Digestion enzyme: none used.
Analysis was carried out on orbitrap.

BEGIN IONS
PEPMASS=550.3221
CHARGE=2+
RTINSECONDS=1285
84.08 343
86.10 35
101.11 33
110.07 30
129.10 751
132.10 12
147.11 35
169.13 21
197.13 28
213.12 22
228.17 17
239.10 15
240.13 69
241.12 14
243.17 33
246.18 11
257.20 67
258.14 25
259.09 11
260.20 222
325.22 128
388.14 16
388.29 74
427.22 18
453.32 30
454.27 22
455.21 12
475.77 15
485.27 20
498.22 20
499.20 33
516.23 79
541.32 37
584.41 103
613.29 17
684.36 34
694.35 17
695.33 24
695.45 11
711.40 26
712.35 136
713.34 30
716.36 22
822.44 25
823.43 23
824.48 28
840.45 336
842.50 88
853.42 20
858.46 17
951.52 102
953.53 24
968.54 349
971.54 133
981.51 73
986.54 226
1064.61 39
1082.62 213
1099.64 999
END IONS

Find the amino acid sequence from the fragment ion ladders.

Precursor m/z = 550.3221, charge = 2+, neutral mass = 1098.630 Da.

Reading from the C-terminal end, the y series starts at water plus a proton (19.018):
y1 132.10: +113.08 = L/I
y2 260.20: +128.10 = K
y3 388.29: +128.09 = K
y5 584.41: +196.12 = maybe P + V; order not shown
y7 842.50: +258.09 = maybe E + E
y8 971.54: +129.04 = E
From the final y ion to the full peptide (MH+): 128.10 = K

b ladder, starting at 1.007 for a proton, read from the N-terminus:
b2 258.14: +257.13 = maybe A + W, or E + K, or R + T; order not shown
b4 516.23: +258.09 = maybe E + E
b6 712.35: +196.12 = maybe P + V; order not shown
b7 840.45: +128.10 = K
b8 968.54: +128.09 = K
From the final b ion to the full peptide (MH+, water subtracted): 113.09 = L/I

Partial sequence: KE<258.09><196.12>KKL. I and L are not distinguished.

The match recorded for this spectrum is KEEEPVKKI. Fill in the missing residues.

EE accounts for the 258.09 gap (calc. 258.085).
PV accounts for the 196.12 gap (calc. 196.121).
Calculated mass 1098.628 Da; observed 1098.630 Da.

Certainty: 99%
Interpreted peaks: immonium K-NH3 84.08, immonium L/I 86.10, a1 101.11, y1 132.10, b2-H2O 240.13, b2-NH3 241.12, y2-NH3 243.17, b2 258.14, y2 260.20, internal-PVK 325.22, internal-EEE 388.14, y3 388.29, internal-PVKK 453.32, internal-EPVK 454.27, internal-EEPV 455.21, b8-H2O^2+ 475.77, b4-H2O 498.22, b4-NH3 499.20, b4 516.23, parent-H2O^2+ 541.32, y5 584.41, a6 684.36, b6-H2O 694.35, b6-NH3 695.33, y6-H2O 695.45, b6 712.35, b7-H2O 822.44, b7 840.45, y7 842.50, b8-NH3 951.52, y8-H2O 953.53, b8 968.54, y8 971.54, parent 1099.64